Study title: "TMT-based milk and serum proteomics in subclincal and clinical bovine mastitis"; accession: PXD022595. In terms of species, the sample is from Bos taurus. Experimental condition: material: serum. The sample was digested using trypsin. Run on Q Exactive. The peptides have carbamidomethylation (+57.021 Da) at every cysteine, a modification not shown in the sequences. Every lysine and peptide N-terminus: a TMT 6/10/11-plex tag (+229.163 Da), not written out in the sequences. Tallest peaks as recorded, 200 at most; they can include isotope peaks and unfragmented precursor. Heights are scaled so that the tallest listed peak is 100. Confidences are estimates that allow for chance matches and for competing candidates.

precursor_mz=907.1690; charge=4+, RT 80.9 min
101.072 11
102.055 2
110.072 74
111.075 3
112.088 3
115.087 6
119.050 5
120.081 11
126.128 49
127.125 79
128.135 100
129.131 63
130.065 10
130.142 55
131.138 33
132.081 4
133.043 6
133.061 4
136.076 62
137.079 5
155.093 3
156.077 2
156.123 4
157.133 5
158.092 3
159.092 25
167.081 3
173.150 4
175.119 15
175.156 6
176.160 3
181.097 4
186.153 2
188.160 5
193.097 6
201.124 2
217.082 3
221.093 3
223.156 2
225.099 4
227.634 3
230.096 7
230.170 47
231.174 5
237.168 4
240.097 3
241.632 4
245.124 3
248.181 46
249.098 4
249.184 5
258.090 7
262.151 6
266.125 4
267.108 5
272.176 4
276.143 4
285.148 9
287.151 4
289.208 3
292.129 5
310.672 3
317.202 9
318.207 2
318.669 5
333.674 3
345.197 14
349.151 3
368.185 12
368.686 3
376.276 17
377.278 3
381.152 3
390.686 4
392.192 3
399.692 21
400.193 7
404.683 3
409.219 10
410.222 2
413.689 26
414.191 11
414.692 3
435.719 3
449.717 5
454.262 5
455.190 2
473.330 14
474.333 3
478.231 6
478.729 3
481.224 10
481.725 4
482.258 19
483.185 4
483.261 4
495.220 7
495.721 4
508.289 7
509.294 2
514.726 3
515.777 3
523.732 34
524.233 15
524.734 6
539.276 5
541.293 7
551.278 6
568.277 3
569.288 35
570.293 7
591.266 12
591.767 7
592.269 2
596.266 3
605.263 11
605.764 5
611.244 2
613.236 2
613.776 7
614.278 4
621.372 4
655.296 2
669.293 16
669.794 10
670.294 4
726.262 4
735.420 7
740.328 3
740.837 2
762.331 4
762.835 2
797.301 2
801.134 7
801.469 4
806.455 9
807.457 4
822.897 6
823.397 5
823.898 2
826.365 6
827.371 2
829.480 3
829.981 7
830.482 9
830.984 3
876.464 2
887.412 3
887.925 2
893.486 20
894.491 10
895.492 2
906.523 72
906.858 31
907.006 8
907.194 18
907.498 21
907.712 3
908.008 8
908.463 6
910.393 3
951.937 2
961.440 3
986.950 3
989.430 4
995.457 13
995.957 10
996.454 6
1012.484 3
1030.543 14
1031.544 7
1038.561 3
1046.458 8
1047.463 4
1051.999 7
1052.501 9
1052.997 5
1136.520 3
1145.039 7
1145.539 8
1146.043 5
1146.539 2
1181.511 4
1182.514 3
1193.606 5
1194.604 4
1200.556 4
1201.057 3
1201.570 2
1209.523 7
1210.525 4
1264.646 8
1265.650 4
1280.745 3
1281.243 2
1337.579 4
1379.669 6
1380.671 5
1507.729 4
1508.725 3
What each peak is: 175.12 is y1, 262.15 is y2, 409.22 is y3, 508.29 is y4, 621.37 is y5, 735.42 is y6, 806.46 is y7, 893.49 is y8, 1030.54 is y9, 515.78 is y9++, 1193.61 is y10, 1264.65 is y11, 1379.67 is y12, 1507.73 is y13, 822.90 is y14++, 887.41 is y15++, 951.94 is y16++, 995.46 is y17++, 1052.00 is y18++, 1145.04 is y19++, 345.20 is b1, 482.26 is b2, 241.63 is b2++, 569.29 is b3, 285.15 is b3++, 333.67 is b4++, 826.37 is b5, 413.69 is b5++, 989.43 is b6, 495.22 is b6++, 1046.46 is b7, 523.73 is b7++, 1209.52 is b8, 605.26 is b8++, 1337.58 is b9, 669.29 is b9++, 762.33 is b10++, 1181.51 is b17++, 158.09 is y1-NH3, 245.12 is y2-NH3, 392.19 is y3-NH3, 876.46 is y8-NH3, 986.95 is y17-NH3++, 1136.52 is y19-NH3++, 1200.56 is y20-NH3++, 551.28 is b3-H2O, 276.14 is b3-H2O++, 404.68 is b5-H2O++, 514.73 is b7-H2O++, 317.20 is a1, 454.26 is a2, 541.29 is a3, 961.44 is a6, 193.10 is internal YG-CO, 201.12 is internal LS, 217.08 is internal SE, 221.09 is internal YG, 225.10 is internal HS, 230.10 is internal PC-CO, 249.10 is internal EH-H2O, 258.09 is internal PC, 266.13 is internal HQ, 267.11 is internal EH, 292.13 is internal YQ, 349.15 is internal GYQ, 381.15 is internal HQD, 483.19 is internal SEEH, 101.07 is imm Q, 102.06 is imm E, 110.07 is imm H, 112.09 is imm R-NH3, 120.08 is imm F, 133.04 is imm C(cam), 136.08 is imm Y, 159.09 is imm W, 230.17 is intact tag, 126.13 is reporter, 127.13 is reporter, 128.14 is reporter, 129.13 is reporter, 130.14 is reporter, 131.14 is reporter, 111.08 is imm H 13C, 137.08 is imm Y 13C, 231.17 is intact tag 13C, 318.21 is a1 13C, 410.22 is y3 13C, 414.19 is b5++ 13C, 414.69 is b5++ 13C2, 483.26 is b2 13C, 495.72 is b6++ 13C, 509.29 is y4 13C, 524.23 is b7++ 13C, 524.73 is b7++ 13C2, 570.29 is b3 13C, 605.76 is b8++ 13C, 669.79 is b9++ 13C, 670.29 is b9++ 13C2, 762.84 is b10++ 13C, 807.46 is y7 13C, 823.40 is y14++ 13C, 823.90 is y14++ 13C2, 827.37 is b5 13C, 894.49 is y8 13C, 895.49 is y8 13C2, 995.96 is y17++ 13C, 996.45 is y17++ 13C2, 1031.54 is y9 13C, 1047.46 is b7 13C, 1052.50 is y18++ 13C, 1053.00 is y18++ 13C2, 1145.54 is y19++ 13C, 1146.04 is y19++ 13C2, 1146.54 is y19++ 13C3, 1194.60 is y10 13C, 1201.06 is y20-NH3++ 13C, 1210.53 is b8 13C, 1265.65 is y11 13C, 1380.67 is y12 13C, 1508.73 is y13 13C
Rank 1: DHSPCYGYQWLSEEHQDAYHSANLVFSR
Confidence: 0.99
Modified residues: only the fixed ones
Monoisotopic mass: 3624.6320 Da
Share of listed intensity explained: 70%
Bond coverage: 27 of 27
Order not shown by the fragments: none